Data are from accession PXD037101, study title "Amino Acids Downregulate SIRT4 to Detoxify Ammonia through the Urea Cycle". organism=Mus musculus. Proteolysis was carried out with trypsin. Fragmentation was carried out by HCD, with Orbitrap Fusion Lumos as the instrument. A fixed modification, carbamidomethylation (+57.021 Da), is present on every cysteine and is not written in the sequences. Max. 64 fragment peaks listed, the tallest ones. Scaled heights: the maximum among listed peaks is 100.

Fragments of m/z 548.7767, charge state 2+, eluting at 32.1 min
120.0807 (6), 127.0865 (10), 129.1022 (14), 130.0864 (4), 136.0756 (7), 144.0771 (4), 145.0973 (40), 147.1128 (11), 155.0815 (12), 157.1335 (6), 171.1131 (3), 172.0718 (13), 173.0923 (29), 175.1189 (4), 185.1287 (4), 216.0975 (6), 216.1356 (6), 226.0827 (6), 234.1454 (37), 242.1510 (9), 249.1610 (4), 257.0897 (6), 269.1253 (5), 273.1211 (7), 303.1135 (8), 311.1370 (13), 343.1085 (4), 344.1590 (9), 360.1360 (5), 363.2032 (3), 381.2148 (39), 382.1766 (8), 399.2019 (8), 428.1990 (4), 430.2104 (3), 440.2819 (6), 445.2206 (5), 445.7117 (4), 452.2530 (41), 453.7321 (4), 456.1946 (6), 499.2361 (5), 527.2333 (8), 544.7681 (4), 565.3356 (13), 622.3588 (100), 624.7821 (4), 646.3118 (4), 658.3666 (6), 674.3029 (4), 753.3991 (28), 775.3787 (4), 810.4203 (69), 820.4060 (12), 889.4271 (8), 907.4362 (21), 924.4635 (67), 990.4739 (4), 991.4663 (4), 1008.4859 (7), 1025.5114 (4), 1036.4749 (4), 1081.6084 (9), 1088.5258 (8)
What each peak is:
| m/z | ion |
|---|---|
| 147.1128 | y1 +K |
| 234.1454 | y2 +S |
| 381.2148 | y3 +F |
| 452.2530 | y4 +A |
| 565.3356 | y5 +L |
| 622.3588 | y6 +G |
| 753.3991 | y7 +M |
| 810.4203 | y8 +G |
| 924.4635 | y9 +N |
| 1025.5114 | y10 +T |
| 173.0923 | b2 +AT |
| 344.1590 | b4 +NG |
| 129.1022 | y1-H2O |
| 130.0864 | y1-NH3 |
| 216.1356 | y2-H2O |
| 363.2032 | y3-H2O |
| 907.4362 | y9-NH3 |
| 453.7321 | y9-H2O++ |
| 1008.4859 | y10-NH3 |
| 155.0815 | b2-H2O |
| 269.1253 | b3-H2O |
| 145.0973 | a2 |
| 144.0771 | int. NG-CO |
| 157.1335 | int. LA-CO |
| 171.1131 | int. GL |
| 172.0718 | int. NG |
| 185.1287 | int. LA |
| 216.0975 | int. TN |
| 242.1510 | int. GLA |
| 273.1211 | int. TNG |
| 303.1135 | int. NGM |
| 360.1360 | int. NGMG |
| 120.0807 | F immonium |
Rank 1: ATNGMGLAFSK (confident)
PTMs: none | Chemical formula: C47H77N13O15S | Calculated monoisotopic mass: 1095.5383 Da | Matched intensity: 78% | Cleavages seen: 10 of 10 | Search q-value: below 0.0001 | Source protein: Cytochrome P450 2C37 (Cyp2c37, P56654) | Location: 106-116 | Neutral mass: 1095.539 Da | Stretches of unproven order: none